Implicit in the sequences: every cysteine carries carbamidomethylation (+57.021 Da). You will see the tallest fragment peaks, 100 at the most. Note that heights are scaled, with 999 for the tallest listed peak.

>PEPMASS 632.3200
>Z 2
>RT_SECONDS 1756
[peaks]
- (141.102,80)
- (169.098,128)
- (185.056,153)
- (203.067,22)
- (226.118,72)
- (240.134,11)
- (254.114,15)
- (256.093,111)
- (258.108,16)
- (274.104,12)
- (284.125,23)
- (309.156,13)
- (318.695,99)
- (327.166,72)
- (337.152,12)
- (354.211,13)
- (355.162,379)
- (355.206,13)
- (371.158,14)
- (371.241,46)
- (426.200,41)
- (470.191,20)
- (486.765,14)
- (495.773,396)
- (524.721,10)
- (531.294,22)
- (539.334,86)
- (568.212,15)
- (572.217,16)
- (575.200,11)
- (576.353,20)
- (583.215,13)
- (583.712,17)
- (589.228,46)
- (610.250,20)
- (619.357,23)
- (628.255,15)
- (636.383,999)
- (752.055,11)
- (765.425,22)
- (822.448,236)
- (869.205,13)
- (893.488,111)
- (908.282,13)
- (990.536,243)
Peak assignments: 141.102: int. AP-CO | 169.098: int. AP | 185.056: b2-H2O | 203.067: b2 | 226.118: int. PAG | 240.134: int. APA | 256.093: b3-H2O | 258.108: int. AGE | 274.104: b3 | 284.125: int. GEP | 318.695: y6++ | 327.166: int. SAPA | 354.211: y3-NH3 | 355.162: int. PAGE | 371.158: b4 | 371.241: y3 | 486.765: y10-H2O++ | 495.773: y10++ | 531.294: y11++ | 539.334: y5 | 610.250: b7-H2O | 619.357: y6-NH3 | 628.255: b7 | 636.383: y6 | 765.425: y7 | 822.448: y8 | 893.488: y9 | 990.536: y10
Plausible peptides:
  DSAPAGEPPAPVR (very strong, 99%)
Mods: none | Theoretical neutral mass: 1262.6255 Da | Precursor error: -0.1 ppm | Intensity explained: 92% | Cleavages seen: 8 of 12 | Order not shown by the fragments: D1-S2, P9-A10, P11-R13

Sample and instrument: Sample from Homo sapiens. The peptide ions were fragmented by HCD.